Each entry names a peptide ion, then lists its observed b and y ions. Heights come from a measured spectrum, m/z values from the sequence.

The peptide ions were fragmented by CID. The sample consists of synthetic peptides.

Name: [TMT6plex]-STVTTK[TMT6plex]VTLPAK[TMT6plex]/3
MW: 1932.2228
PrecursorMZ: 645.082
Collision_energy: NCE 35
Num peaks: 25
317.202 4 b1
376.276 20 y1
418.250 3 b2
447.313 6 y2
517.318 7 b3
538.839 43 b6^2+
544.366 100 y3
588.374 53 b7^2+
607.915 28 y7^2+
618.366 14 b4
638.897 27 b8^2+
657.450 17 y4
658.439 11 y8^2+
695.440 85 b9^2+
708.963 17 y9^2+
719.414 6 b5
743.966 3 b10^2+
758.497 33 y5
779.484 7 b11^2+
809.021 14 y11^2+
857.566 14 y6
1076.672 1 b6
1175.740 2 b7
1276.788 2 b8
1389.872 2 b9

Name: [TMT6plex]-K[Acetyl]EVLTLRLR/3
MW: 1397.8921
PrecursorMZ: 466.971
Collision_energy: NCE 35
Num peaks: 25
144.605 1 y2^2+
175.119 14 y1
200.642 3 b1^2+
265.163 18 b2^2+
279.198 3 y4^2+
288.203 11 y2
314.697 9 b3^2+
329.722 11 y5^2+
371.239 14 b4^2+
386.264 15 y6^2+
400.276 25 b1
421.763 3 b5^2+
435.798 100 y7^2+
444.304 23 y3
500.319 13 y8^2+
529.318 76 b2
556.355 45 b7^2+
557.388 29 y4
612.898 51 b8^2+
628.387 59 b3
658.436 13 y5
741.471 26 b4
771.520 11 y6
955.603 2 b6
999.631 3 y8

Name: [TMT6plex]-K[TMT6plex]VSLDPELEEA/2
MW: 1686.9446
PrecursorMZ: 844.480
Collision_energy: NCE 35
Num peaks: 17
461.224 2 y4
549.850 3 b6^2+
587.428 8 b1
614.371 52 b7^2+
670.913 44 b8^2+
686.497 5 b2
687.320 48 y6
735.434 61 b9^2+
773.529 5 b3
799.956 81 b10^2+
802.346 2 y7
886.613 9 b4
1001.640 100 b5
1002.463 53 y9
1227.735 6 b7
1340.819 6 b8
1469.862 2 b9

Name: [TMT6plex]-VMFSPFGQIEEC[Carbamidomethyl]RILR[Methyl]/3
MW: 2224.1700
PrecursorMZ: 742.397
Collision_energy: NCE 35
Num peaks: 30
302.219 7 y2
329.239 16 b1
366.221 28 y5^2+
415.303 6 y3
430.742 12 y6^2+
460.279 16 b2
495.263 3 y7^2+
551.805 4 y8^2+
607.348 17 b3
615.835 3 y9^2+
644.346 7 y10^2+
694.380 42 b4
717.880 2 y11^2+
731.435 13 y5
766.406 16 y12^2+
809.922 20 y13^2+
860.477 3 y6
883.456 34 y14^2+
905.945 23 b13^2+
938.501 12 b6
948.977 100 y15^2+
962.487 30 b14^2+
989.520 6 y7
995.522 7 b7
1019.029 69 b15^2+
1102.604 1 y8
1123.581 13 b8
1236.665 3 b9
1365.707 5 b10
1494.750 4 b11

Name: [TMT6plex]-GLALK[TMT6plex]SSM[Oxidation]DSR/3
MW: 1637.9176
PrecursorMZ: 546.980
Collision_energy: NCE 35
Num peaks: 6
262.151 70 y2
471.313 6 b3
514.847 6 b6^2+
528.271 3 y7^2+
689.394 100 b9^2+
732.910 3 b10^2+